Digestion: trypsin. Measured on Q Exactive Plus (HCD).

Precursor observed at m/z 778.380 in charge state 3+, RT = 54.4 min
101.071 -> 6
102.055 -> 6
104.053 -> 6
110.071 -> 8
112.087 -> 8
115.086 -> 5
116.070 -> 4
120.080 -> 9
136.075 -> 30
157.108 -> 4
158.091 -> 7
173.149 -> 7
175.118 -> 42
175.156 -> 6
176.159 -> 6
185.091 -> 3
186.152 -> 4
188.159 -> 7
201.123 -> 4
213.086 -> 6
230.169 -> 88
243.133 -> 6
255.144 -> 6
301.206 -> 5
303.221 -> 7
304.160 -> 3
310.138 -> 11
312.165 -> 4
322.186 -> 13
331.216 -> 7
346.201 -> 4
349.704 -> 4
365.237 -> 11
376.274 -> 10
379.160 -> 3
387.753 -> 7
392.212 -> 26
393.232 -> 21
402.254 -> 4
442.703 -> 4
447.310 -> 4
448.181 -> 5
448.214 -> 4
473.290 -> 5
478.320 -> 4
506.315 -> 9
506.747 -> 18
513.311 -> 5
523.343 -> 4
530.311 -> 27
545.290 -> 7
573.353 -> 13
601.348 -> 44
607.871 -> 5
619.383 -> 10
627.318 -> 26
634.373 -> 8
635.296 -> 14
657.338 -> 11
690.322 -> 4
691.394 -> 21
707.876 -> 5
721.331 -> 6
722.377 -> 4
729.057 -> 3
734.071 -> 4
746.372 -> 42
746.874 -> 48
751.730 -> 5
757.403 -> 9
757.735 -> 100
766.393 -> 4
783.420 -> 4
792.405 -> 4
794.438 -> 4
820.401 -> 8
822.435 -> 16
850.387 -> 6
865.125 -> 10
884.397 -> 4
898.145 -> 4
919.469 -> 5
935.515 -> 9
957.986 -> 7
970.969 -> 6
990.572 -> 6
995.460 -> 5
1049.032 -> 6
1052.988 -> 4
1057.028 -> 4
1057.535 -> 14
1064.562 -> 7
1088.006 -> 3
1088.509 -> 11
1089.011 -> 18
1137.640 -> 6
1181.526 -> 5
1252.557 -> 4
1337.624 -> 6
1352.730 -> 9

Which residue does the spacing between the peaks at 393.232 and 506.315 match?
Between the peaks lies a gap of 113.083, matching leucine or isoleucine (L/I), for which the residue mass is 113.084.

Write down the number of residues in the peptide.
It contains 21 residues.

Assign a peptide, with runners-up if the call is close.
[TMT6plex]-YLQGMLEAGEGGDRPGSGGPR
Match probability: 90%

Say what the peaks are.
101.07 -> immonium Q | 102.06 -> immonium E | 104.05 -> immonium M | 112.09 -> immonium R-NH3 | 136.08 -> immonium Y | 157.11 -> y1-H2O | 158.09 -> y1-NH3 | 175.12 -> y1 | 230.17 -> tag ion | 255.14 -> y2-NH3 | 312.17 -> y3-NH3 | 365.24 -> a1 | 392.21 -> y8²⁺ | 393.23 -> b1 | 478.32 -> a2 | 506.32 -> b2 | 506.75 -> y11²⁺ | 627.32 -> y7 | 634.37 -> b3 | 635.30 -> y14²⁺ | 691.39 -> b4 | 766.39 -> y8-NH3 | 783.42 -> y8 | 794.44 -> a5 | 822.44 -> b5 | 850.39 -> y18²⁺ | 935.52 -> b6 | 970.97 -> y20²⁺ | 995.46 -> y11-NH3 | 1064.56 -> b7 | 1181.53 -> y13-NH3 | 1252.56 -> y14-NH3

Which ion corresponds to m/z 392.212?
The identity of the m/z 392.212 peak is y8²⁺: the last 8 residues (RPGSGGPR), charge 2+.